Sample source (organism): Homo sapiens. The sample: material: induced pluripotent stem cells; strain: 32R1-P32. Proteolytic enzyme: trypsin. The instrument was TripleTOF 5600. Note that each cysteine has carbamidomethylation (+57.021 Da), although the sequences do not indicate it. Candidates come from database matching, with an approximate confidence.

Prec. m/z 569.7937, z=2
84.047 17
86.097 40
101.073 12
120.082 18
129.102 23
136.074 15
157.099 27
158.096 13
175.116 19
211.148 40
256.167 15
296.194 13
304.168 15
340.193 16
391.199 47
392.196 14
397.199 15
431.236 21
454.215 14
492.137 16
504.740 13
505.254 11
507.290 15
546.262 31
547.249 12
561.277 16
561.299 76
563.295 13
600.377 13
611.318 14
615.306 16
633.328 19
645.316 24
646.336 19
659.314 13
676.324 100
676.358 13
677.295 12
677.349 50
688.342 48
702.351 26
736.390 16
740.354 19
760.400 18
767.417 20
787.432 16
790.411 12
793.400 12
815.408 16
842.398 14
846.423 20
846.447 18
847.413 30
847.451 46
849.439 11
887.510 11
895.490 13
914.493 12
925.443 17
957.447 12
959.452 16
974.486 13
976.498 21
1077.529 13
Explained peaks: 175.116 y1; 760.400 y6; 847.413 y7; 507.290 b4; 849.439 b7; 561.277 prec-NH3²⁺; 136.074 imm Y
Plausible peptides:
1. KYSKQVDDR 0.90
Mods: none
Chemical formula: C48H79N15O17
Mass error: -4.4 ppm
Backbone bonds with an ion: 5 of 8
Species: Homo sapiens